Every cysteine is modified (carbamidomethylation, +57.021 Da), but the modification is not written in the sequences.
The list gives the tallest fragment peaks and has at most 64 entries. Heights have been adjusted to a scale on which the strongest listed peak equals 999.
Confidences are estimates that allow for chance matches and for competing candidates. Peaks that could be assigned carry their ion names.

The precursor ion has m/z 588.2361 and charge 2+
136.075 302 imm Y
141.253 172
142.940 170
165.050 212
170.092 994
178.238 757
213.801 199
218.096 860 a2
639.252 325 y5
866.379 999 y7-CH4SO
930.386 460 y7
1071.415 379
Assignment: NMYQCQM[+15.9949]GK, probability 0.90
Chemical formula: C46H74N14O16S3
Calculated monoisotopic mass: 1174.4569 Da
Error: +0.6 ppm
Explained intensity: 51%
Bonds covered: 2 of 8
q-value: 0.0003
Precursor neutral mass: 1174.458 Da
Order not shown by the fragments: N1-M2, Y3-Q4, C5-K9

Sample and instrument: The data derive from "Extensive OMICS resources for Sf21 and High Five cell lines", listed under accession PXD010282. Species listed for the study: Spodoptera frugiperda and Trichoplusia ni. The sample: strain: High Five; material: cells; extract: tryptic peptides, high pH reversed-phase prefractionated; method: MaxQuant Andromeda peak list, HCD FTMS. The proteins underwent trypsin digestion. Peaks come from MaxQuant's processed lists, in which most multiply charged fragments are given as 1+.